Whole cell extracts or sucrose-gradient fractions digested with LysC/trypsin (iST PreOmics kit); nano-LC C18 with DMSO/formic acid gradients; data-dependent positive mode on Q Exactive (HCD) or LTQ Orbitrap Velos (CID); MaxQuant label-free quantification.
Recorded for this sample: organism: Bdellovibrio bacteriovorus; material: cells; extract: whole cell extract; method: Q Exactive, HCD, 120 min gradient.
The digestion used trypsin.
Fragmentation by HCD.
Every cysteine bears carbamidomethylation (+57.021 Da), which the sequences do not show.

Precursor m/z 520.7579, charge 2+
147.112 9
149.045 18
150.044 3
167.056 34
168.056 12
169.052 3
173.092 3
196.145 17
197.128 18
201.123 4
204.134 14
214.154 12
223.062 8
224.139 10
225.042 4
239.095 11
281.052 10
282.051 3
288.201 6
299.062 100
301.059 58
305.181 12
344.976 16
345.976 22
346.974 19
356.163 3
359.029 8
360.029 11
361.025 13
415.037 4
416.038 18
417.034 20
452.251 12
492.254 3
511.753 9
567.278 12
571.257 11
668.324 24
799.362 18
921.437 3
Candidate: QLMTDFTGK
Probability correct: 99%
Chemical formula: C45H73N11O15S; Monoisotopic mass: 1039.5008 Da; Explained intensity: 25%; Bond coverage: 7 of 8; Observed mass: 1039.501 Da
Fragment assignments: 147.11 (y1), 204.13 (y2), 214.15 (a2), 224.14 (b2-18), 305.18 (y3), 356.16 (b3-17), 452.25 (y4), 511.75 (prec-18^2+), 567.28 (y5), 571.26 (b5-18), 668.32 (y6), 799.36 (y7)